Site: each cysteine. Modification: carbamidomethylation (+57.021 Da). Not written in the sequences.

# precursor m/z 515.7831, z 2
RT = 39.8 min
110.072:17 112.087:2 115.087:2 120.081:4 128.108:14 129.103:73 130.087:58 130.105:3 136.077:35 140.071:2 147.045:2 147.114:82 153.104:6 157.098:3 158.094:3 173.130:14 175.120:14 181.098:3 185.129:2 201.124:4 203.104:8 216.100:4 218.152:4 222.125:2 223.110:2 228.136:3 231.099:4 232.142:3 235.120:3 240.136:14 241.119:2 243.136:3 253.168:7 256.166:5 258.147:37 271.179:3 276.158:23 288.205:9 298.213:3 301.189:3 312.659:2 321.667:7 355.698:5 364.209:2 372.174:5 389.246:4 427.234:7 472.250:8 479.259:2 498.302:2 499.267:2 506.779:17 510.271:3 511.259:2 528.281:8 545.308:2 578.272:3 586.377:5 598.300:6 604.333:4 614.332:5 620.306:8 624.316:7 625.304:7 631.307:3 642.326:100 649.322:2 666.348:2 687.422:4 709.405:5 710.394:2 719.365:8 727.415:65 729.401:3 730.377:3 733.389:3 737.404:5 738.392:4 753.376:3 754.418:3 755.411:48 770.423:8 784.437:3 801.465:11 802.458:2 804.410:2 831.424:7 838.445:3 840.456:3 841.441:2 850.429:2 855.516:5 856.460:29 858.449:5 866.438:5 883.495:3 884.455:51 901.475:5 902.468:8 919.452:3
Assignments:
immonium R-NH3: 112.087
a1: 128.108
y1-H2O: 129.103
y1-NH3: 130.087
y1-H2O isotope: 130.105
y1: 147.114
internal TN: 216.100
internal NI: 228.136
internal IE: 243.136
y2-H2O: 258.147
y2: 276.158
b5-H2O^2+: 312.659
b5^2+: 321.667
y3: 389.246
b3: 427.234
prec-H2O^2+: 506.779
b4-H2O: 510.271
b4-NH3: 511.259
b4: 528.281
y5: 604.333
a5: 614.332
b5-H2O: 624.316
b5-NH3: 625.304
b5: 642.326
y6: 719.365
a6: 727.415
b6-H2O: 737.404
b6-NH3: 738.392
b6: 755.411
a7: 856.460
b7-H2O: 866.438
b7: 884.455
Possible identities:
  [Acetyl]-IRDTNIEK (confidence 0.85)
Modified residues: acetylation on the N-terminus
Monoisotopic mass: 1029.5455 Da
Precursor error: +6.0 ppm
Explained intensity: 67%
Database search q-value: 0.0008
Precursor neutral mass: 1029.552 Da
Stretches of unproven order: I1-R2

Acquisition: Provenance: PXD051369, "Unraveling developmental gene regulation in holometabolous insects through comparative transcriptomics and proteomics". The sample derives from Bombyx mori. Sample conditions: material: whole animal; time: egg, freshly laid (white); stage: egg. The digesting enzyme was trypsin. Acquisition: HCD on Orbitrap Exploris 480.